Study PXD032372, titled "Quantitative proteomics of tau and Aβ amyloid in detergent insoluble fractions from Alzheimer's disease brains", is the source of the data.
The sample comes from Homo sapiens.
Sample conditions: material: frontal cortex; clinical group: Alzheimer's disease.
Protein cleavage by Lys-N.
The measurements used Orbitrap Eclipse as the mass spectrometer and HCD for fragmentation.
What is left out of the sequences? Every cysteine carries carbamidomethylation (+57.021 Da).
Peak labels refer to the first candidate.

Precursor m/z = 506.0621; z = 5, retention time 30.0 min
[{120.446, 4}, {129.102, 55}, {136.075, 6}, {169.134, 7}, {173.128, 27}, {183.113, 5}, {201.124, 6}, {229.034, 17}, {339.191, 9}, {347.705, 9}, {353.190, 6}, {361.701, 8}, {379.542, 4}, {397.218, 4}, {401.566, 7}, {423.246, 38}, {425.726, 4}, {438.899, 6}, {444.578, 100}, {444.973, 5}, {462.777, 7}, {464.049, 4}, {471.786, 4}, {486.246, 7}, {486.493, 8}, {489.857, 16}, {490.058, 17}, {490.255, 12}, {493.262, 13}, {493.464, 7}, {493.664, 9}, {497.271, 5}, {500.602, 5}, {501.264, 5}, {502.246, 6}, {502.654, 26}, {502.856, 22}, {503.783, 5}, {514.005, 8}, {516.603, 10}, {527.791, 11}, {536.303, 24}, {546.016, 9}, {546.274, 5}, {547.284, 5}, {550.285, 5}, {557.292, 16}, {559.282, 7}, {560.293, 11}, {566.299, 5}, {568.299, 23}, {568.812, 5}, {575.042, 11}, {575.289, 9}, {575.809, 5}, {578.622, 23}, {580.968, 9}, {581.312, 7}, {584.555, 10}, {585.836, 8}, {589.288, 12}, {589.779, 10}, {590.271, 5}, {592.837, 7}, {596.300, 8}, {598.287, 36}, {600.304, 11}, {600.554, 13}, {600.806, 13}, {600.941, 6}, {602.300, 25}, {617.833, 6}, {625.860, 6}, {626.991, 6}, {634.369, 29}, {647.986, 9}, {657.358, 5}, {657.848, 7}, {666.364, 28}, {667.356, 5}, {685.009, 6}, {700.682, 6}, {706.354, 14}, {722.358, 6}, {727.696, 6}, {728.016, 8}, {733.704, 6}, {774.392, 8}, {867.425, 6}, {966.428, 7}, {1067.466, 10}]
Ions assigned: y9++ = 568.299; y10++ = 617.833; y11++ = 666.364; y11+++ = 444.578; y13++ = 774.392; y13+++ = 516.603; y15++ = 867.425; y15+++ = 578.622; y16+++ = 602.300; y17+++ = 647.986; b6++ = 361.701; b7++ = 397.218; b8++ = 425.726; b9++ = 490.255; b11++ = 598.287; y9-CH4SO++ = 536.303; y10-CH4SO++ = 585.836; y11-H2O++ = 657.358; y11-NH3++ = 657.848; b6-NH3++ = 353.190; b11-H2O++ = 589.288; b11-NH3++ = 589.779; prec-CH4SO^5 = 493.262; prec-NH3^5 = 502.654; prec-CH4SO^5 isotope = 493.464; prec-CH4SO^5 2nd isotope = 493.664; prec-NH3^5 isotope = 502.856
Call: KTVQQHAGETDPVTTM(+15.99)RAVRRE, probability 90%
Modified residues: oxidation on M16
Elemental formula: C103H176N36O36S
Share of listed intensity explained: 43%
Cleavages seen: 8 of 21
From protein: Hydroxyacylglutathione hydrolase, mitochondrial (HAGH, Q16775)
Residues: 278-299